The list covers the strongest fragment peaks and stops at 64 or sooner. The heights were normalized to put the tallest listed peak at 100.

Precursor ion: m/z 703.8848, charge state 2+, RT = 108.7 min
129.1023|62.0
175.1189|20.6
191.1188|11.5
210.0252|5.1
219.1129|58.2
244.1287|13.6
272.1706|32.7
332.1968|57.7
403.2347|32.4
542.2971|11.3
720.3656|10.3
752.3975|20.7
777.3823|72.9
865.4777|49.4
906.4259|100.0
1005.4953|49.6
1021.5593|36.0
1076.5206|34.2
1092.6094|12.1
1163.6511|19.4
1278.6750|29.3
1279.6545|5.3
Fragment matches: 175.12 (y1+ +R) | 752.40 (y6+) | 865.48 (y7+ +I) | 1021.56 (y9+ +GV) | 1092.61 (y10+ +A) | 1163.65 (y11+ +A) | 1278.68 (y12+ +D) | 244.13 (b2+ +KD) | 542.30 (b6+)
Possible sequences:
#1 KDAAGVILYTAER: very high
Mods: none | Chemical formula: C62H103N17O20 | Backbone bonds with an ion: 7 of 12 | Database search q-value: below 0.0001 | Protein: Isovaleryl-CoA dehydrogenase, mitochondrial (ivd, Q88FM5) | Observed mass: 1405.755 Da | Order not shown by the fragments: G5-V6, L8-E12

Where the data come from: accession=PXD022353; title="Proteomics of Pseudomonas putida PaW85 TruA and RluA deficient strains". Biological source: Pseudomonas putida KT2440. Sample details: strain: PaW85 (KT2440 isogenic); material: whole cells; genotype: truA deletion; medium: M9 glucose + casamino acids; time: mid-log phase. Cleaved with trypsin. Analysis was carried out on LTQ Orbitrap XL.